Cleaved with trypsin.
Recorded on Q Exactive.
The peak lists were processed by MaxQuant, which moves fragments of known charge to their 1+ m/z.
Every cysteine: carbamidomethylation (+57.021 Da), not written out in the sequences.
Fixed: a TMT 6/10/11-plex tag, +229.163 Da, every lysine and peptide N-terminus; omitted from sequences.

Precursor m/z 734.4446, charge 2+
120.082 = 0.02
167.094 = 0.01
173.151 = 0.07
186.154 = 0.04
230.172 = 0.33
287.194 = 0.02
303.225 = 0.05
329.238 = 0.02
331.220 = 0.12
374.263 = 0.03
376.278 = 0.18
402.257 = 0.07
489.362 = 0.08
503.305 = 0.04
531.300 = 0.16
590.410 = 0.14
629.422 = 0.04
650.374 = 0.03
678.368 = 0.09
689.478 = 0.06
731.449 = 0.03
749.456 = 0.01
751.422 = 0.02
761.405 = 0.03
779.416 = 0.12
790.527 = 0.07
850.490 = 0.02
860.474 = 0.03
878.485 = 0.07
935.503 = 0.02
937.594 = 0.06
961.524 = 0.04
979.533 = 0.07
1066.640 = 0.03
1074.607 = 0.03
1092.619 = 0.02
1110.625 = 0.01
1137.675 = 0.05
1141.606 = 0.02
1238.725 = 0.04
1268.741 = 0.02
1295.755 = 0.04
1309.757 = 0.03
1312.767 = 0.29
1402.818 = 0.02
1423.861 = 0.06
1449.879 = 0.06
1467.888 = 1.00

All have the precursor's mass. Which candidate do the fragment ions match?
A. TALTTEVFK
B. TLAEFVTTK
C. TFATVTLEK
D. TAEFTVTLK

Answer: D

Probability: 99%
What each peak is:
376.278 y1
489.362 y2
590.410 y3
689.478 y4
790.527 y5
937.594 y6
1066.640 y7
1137.675 y8
331.220 b1
402.257 b2
531.300 b3
678.368 b4
779.416 b5
878.485 b6
979.533 b7
1092.619 b8
761.405 b5-H2O
860.474 b6-H2O
961.524 b7-H2O
1074.607 b8-H2O
303.225 a1
374.263 a2
503.305 a3
650.374 a4
751.422 a5
850.490 a6
1467.888 precursor
120.082 F immonium
230.172 tag ion